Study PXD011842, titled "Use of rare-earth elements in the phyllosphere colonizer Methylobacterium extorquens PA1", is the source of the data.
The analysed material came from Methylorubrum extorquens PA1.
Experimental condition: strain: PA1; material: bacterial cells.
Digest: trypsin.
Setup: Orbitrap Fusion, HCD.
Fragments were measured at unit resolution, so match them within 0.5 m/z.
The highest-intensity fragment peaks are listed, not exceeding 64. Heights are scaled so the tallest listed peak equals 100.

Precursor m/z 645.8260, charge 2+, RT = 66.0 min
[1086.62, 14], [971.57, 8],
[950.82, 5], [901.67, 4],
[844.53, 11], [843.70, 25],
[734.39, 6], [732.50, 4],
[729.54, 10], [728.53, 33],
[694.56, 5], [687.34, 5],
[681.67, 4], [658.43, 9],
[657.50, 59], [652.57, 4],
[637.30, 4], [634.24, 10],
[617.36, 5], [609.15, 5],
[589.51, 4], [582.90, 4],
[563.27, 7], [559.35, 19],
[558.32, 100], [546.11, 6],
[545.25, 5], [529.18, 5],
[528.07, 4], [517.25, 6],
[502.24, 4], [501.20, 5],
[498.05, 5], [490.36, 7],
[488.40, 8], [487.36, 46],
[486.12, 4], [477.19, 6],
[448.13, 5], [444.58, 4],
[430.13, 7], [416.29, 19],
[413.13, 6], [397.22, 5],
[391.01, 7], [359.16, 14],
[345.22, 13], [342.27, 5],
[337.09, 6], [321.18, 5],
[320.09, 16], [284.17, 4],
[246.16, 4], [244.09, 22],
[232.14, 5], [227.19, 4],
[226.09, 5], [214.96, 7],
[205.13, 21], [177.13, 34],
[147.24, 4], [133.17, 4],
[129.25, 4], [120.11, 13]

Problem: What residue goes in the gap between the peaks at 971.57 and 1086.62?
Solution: Taking the difference yields 115.05, in agreement with aspartate (D), residue mass 115.03.

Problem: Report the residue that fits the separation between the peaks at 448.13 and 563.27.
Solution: The interval measures 115.14 and matches aspartate (D), residue mass 115.03.

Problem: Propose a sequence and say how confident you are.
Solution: GFDQDAVAAALRG [99%]

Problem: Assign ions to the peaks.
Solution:
232.14	y2
345.22	y3
416.29	y4
487.36	y5
558.32	y6
657.50	y7
728.53	y8
843.70	y9
971.57	y10
1086.62	y11
205.13	b2
320.09	b3
448.13	b4
563.27	b5
634.24	b6
430.13	b4-H2O
545.25	b5-H2O
177.13	a2
120.11	imm F
488.40	y5 isotope
559.35	y6 isotope
658.43	y7 isotope
729.54	y8 isotope
844.53	y9 isotope

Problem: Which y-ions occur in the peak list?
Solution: y2, y3, y4, y5, y6, y7, y8, y9, y10 and y11.

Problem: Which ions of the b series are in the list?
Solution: b2, b3, b4, b5 and b6.

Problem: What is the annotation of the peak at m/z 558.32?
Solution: The peak at m/z 558.32 is assigned to y6, which represents the last 6 residues (AAALRG), charge 1+.

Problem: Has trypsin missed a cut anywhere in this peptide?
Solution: 1 skipped, after R12.